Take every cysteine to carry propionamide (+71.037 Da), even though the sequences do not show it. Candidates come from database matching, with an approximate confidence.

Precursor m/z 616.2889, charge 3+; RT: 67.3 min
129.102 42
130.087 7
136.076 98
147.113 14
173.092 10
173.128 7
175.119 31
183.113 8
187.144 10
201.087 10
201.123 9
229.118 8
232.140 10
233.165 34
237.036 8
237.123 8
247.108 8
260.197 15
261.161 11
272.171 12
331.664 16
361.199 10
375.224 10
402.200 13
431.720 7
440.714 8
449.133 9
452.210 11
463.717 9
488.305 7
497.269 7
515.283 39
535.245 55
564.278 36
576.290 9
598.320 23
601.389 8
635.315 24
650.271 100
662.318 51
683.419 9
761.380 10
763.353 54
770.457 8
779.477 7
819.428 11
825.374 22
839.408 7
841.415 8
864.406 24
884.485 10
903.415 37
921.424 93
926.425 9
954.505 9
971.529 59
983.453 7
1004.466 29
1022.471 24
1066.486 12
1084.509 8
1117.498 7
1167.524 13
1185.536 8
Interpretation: KGTDIM[Oxidation]YTGTLDCWR
Assignment confidence: very strong, 99%
Modifications: oxidation on M6 | Intensity explained: 64% | Bond coverage: 11 of 14 | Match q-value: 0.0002 | Protein's organism: Homo sapiens | Neutral mass: 1845.845 Da | Residues the ladder does not order: K1-D4
Interpreted peaks: 175.12 = y1; 361.20 = y2; 535.25 = y3; 650.27 = y4; 763.35 = y5; 864.41 = y6; 921.42 = y7; 1022.47 = y8; 1185.54 = y9; 402.20 = b4; 515.28 = b5; 662.32 = b6; 331.66 = b6^2; 825.37 = b7; 926.43 = b8; 463.72 = b8^2; 983.45 = b9; 1084.51 = b10; 903.42 = y7-18; 452.21 = y7-18^2; 1004.47 = y8-18; 1167.52 = y9-18; 497.27 = b5-18; 598.32 = b6-64; 761.38 = b7-64; 1066.49 = b10-18; 201.12 = int DI-28; 229.12 = int DI; 136.08 = Imm-Y

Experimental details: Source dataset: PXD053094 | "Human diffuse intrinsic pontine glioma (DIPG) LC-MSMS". The sample comes from Homo sapiens. The peptides result from digestion with trypsin. Note that the data were acquired on Q Exactive HF with HCD fragmentation.